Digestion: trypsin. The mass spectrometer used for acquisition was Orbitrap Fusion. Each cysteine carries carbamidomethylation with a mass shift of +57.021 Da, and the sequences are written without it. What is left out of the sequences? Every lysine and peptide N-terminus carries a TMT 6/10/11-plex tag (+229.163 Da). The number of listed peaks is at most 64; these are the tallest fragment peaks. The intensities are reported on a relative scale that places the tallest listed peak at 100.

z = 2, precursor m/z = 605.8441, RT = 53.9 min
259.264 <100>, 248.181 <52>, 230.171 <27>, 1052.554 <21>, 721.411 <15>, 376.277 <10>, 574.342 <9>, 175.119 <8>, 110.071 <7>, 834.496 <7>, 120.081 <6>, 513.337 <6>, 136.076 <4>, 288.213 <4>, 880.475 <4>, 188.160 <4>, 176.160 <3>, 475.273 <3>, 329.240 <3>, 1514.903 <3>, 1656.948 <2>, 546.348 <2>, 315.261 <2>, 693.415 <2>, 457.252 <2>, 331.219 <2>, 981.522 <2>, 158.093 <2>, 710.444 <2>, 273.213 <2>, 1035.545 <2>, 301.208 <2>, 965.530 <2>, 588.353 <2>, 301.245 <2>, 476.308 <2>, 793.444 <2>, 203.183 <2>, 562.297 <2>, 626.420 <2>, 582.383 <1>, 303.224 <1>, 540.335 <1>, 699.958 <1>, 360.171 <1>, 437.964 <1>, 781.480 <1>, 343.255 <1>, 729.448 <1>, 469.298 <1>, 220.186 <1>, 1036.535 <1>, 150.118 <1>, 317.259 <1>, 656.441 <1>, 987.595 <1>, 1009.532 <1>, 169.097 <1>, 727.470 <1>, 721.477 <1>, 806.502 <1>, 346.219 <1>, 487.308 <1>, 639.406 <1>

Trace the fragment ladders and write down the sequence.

The precursor has m/z 605.8441 and charge 2+, which gives a neutral mass of 1209.674 Da.

Starting from water plus a proton (19.018), the y series reads from the C-terminus:
y1 175.119: +156.101 = R
y? 793.444: +618.325 = a gap (residues unknown)
y? 880.475: +87.031 = S
The last y ion falls 330.21 short of MH+, which corresponds to T with the terminal +229.16

b series from the N-terminal end, starting value H+ (1.007):
b1 331.219: +330.212 = T with the terminal +229.16
b3 475.273: +144.054 = a mass that would fit G + S
b4 574.342: +99.069 = V
b5 721.411: +147.069 = F
b6 834.496: +113.085 = L/I
b7 965.530: +131.034 = M
Step from the final b ion to the whole peptide (MH+ - H2O): 227.14 = a mass that would fit A + R, or L/I + N, or Q + V

Joining the ladders at b 475.273 and y 793.444: 57.03 = G
Joining the ladders at b 965.530 and y 175.119: 71.04 = A

Answer: the peptide is TSGVFIMAR, with calculated mass 1209.674 Da. The steps do not tell L from I, so the letters chosen there are not shown by the ladders.

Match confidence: 99%
Peak labels:
- imm(F), 120.081
- y(1)-NH3, 158.093
- y(1), 175.119
- whole tag, 230.171
- a(1), 303.224
- b(1), 331.219
- y(3)-NH3, 360.171
- b(3), 475.273
- a(4), 546.348
- b(4), 574.342
- a(5), 693.415
- b(5), 721.411
- y(7), 793.444
- a(6), 806.502
- b(6), 834.496
- y(8), 880.475
- b(7), 965.530